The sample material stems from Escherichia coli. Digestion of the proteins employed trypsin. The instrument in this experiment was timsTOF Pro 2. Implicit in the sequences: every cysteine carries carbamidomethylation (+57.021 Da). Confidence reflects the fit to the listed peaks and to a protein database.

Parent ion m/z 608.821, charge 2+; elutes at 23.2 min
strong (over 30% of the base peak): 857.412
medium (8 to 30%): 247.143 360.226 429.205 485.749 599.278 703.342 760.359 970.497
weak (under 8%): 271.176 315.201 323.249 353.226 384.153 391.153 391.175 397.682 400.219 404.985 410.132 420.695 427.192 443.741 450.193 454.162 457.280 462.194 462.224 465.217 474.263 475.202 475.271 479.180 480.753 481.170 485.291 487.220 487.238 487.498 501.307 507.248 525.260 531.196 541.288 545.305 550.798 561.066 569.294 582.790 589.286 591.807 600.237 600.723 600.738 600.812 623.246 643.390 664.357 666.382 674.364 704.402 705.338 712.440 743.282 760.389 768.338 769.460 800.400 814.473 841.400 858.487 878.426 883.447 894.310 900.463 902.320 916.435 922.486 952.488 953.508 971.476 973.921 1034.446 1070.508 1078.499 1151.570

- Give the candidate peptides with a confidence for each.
  FVIPGNDDAIR (99%)

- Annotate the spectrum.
  b2+ 247.143 | y2-NH3+ 271.176 | b3+ 360.226 | y8-NH3++ 420.695 | y8++ 429.205 | b4+ 457.280 | y4+ 474.263 | y9++ 485.749 | y5+ 589.286 | y6+ 703.342 | y7+ 760.359 | y8+ 857.412 | y9-H2O+ 952.488 | y9+ 970.497

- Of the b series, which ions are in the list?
  b2, b3 and b4.

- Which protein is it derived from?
  Small ribosomal subunit protein uS2 (rpsB, P0A7V2), residues 198 to 208.